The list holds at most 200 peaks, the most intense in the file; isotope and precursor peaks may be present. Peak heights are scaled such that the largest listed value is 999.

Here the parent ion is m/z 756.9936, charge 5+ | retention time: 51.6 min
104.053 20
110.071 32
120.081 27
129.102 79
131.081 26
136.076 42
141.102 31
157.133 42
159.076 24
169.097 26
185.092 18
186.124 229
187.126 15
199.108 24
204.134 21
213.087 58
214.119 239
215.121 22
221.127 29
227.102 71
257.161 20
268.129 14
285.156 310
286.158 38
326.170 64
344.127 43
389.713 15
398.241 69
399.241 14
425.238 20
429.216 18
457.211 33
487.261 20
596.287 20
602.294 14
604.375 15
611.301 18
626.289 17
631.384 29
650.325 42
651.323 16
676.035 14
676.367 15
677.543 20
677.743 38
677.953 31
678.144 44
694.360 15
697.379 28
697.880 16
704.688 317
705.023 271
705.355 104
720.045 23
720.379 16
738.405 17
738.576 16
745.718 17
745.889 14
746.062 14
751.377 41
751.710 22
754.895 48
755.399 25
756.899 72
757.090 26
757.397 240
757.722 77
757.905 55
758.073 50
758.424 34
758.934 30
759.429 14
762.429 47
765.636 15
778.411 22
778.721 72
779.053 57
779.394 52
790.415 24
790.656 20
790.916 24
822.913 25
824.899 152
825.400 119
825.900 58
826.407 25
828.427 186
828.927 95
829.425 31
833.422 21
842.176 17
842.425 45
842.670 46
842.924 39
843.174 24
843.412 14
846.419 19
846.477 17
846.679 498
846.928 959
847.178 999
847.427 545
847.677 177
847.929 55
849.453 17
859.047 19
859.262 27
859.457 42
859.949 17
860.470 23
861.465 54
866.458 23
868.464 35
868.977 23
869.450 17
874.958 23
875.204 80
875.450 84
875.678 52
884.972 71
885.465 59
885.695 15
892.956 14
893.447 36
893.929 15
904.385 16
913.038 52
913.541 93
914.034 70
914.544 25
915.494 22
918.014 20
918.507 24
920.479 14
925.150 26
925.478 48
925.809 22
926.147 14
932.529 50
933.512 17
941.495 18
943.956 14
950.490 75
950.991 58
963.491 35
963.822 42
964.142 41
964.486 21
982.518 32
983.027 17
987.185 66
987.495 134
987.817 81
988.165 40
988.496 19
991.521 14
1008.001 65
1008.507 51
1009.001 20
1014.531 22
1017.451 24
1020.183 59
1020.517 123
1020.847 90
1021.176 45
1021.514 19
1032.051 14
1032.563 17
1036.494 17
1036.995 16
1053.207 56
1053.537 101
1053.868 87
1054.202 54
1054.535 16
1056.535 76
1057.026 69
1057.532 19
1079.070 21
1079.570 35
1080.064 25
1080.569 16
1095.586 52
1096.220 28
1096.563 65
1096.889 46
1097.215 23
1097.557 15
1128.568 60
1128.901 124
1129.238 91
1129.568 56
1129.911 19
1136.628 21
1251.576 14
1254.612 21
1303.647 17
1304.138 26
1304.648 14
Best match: NVAIPEVVADYIGRLVNATHPGESEASGGVKYGASPR
Conf.: fairly high
Modified residues: none; Molecular formula: C165H262N48O54; Calculated monoisotopic mass: 3779.9231 Da; Error: +2.3 ppm; Backbone bonds with an ion: 15 of 36; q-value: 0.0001; Observed mass: 3779.932 Da
What each peak is: [(110.071, "imm. H"), (136.076, "imm. Y"), (186.124, "a2"), (187.126, "a2 iso1"), (214.119, "b2"), (215.121, "b2 iso1"), (257.161, "a3"), (268.129, "b3-NH3"), (285.156, "b3"), (286.158, "b3 iso1"), (389.713, "y7++"), (398.241, "b4"), (399.241, "b4 iso1"), (487.261, "y5"), (650.325, "y6"), (651.323, "y6 iso1"), (778.411, "y7"), (824.899, "y17++"), (825.400, "y17++ iso1"), (825.900, "y17++ iso2"), (826.407, "y17++ iso3"), (846.477, "b16-H2O++"), (925.150, "y27+++"), (925.478, "y27+++ iso1"), (925.809, "y27+++ iso2"), (926.147, "y27+++ iso3"), (943.956, "y19++"), (963.491, "y28+++"), (963.822, "y28+++ iso1"), (991.521, "y10"), (1020.183, "y30+++"), (1020.517, "y30+++ iso1"), (1020.847, "y30+++ iso2"), (1021.176, "y30+++ iso3"), (1036.494, "y21++"), (1036.995, "y21++ iso1"), (1053.207, "y31+++"), (1053.537, "y31+++ iso1"), (1053.868, "y31+++ iso2"), (1054.202, "y31+++ iso3"), (1096.220, "y32+++"), (1096.563, "y32+++ iso1"), (1096.889, "y32+++ iso2"), (1097.215, "y32+++ iso3"), (1128.568, "y33+++"), (1128.901, "y33+++ iso1"), (1129.238, "y33+++ iso2"), (1129.568, "y33+++ iso3")]

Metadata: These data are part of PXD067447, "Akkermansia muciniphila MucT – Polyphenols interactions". Sample source (organism): Akkermansia muciniphila ATCC BAA-835. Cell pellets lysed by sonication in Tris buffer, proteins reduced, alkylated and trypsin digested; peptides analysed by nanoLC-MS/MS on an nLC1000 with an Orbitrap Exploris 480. Sample details: strain: MucT (ATCC BAA-835); material: cells; medium: basal medium; treatment: vehicle control; time: 21 h. The protease used was trypsin. Instrument = Orbitrap Exploris 480; fragmentation = HCD.